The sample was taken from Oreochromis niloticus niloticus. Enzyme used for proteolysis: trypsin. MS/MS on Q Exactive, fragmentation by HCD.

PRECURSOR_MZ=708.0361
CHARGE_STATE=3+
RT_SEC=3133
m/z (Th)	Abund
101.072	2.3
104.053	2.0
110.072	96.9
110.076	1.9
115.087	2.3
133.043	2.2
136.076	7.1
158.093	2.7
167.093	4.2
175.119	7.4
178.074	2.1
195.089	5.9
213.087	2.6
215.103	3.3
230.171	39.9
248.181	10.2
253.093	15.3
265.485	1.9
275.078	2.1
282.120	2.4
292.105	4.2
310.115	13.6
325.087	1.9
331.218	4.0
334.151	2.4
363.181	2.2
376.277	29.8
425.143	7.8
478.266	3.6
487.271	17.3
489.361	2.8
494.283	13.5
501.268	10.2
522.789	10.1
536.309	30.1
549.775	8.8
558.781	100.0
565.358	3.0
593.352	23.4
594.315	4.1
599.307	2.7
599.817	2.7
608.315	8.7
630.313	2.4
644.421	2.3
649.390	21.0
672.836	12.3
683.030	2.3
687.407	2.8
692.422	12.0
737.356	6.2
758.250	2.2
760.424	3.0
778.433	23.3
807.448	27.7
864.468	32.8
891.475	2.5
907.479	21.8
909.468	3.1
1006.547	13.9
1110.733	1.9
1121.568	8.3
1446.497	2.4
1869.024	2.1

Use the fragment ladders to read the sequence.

The precursor's neutral mass is 2121.086 Da, given m/z 708.0361 and charge 3+.

y series (read from the C-terminus; start 19.018, water plus a proton):
y1 376.277: +357.259 = K(+229.16)
y2 536.309: +160.032 = C(+57.02)
y3 649.390: +113.081 = L/I
y4 778.433: +129.043 = E
y5 907.479: +129.046 = E
y6 1006.547: +99.068 = V
y7 1121.568: +115.021 = D
Gap from the last y ion to MH+: 1000.53 = a stretch of undetermined residues

b ladder as read from the N-terminus, with a proton (1.007) as the base:
b1 331.218: +330.211 = T with the terminal +229.16
b2 494.283: +163.065 = Y
b3 593.352: +99.069 = V
b4 692.422: +99.070 = V
b5 807.448: +115.026 = D
b6 864.468: +57.020 = G

The complement of y 1121.568 lies 137.07 from b 864.468: H

The spectrum is assigned to (tmt)-TYVVDGHDVEELC(cam)K(tmt), calculated mass 2121.082 Da. These steps cannot tell L from I.

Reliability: 99%
Interpreted peaks: 110.072 immonium H, 133.043 immonium C(cam), 136.076 immonium Y, 167.093 internal GH-CO, 195.089 internal GH, 215.103 internal VD, 230.171 intact tag, 253.093 internal HD, 310.115 internal DGH, 331.218 b1, 376.277 y1, 425.143 internal DGHD, 494.283 b2, 501.268 b7++, 536.309 y2, 549.775 b8-H2O++, 558.781 b8++, 565.358 a3, 593.352 b3, 599.307 b9-H2O++, 608.315 b9++, 649.390 y3, 672.836 b10++, 692.422 b4, 737.356 b11++, 760.424 y4-H2O, 778.433 y4, 807.448 b5, 864.468 b6, 907.479 y5, 1006.547 y6, 1121.568 y7